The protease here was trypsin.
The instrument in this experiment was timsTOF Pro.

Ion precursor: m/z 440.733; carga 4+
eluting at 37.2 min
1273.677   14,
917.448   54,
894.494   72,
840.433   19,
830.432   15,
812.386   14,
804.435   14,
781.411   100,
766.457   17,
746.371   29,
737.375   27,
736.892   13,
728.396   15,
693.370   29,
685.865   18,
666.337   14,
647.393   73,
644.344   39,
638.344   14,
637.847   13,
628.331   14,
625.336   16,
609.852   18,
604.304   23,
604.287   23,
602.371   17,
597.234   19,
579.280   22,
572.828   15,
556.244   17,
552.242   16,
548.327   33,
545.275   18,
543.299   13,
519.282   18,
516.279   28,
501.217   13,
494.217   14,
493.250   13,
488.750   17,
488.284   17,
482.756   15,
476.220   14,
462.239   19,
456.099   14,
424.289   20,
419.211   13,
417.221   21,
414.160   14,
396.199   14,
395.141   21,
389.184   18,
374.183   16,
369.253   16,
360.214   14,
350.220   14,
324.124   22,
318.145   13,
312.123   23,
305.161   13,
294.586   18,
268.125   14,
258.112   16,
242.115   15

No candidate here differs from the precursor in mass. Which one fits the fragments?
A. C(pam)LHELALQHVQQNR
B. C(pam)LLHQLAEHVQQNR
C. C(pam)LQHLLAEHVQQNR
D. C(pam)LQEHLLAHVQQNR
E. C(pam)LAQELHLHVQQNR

E
Ion matches (b and y): 5 for A, 6 for B, 6 for C, 6 for D and 9 for E.

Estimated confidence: 99%
Peaks accounted for: 350.220 internal-LHV | 417.221 y3 | 493.250 internal-HVQQ | 516.279 y8++ | 545.275 y4 | 572.828 y9++ | 628.331 y10-H2O++ | 644.344 y5 | 736.892 y12++ | 781.411 y6 | 894.494 y7 | 1273.677 y10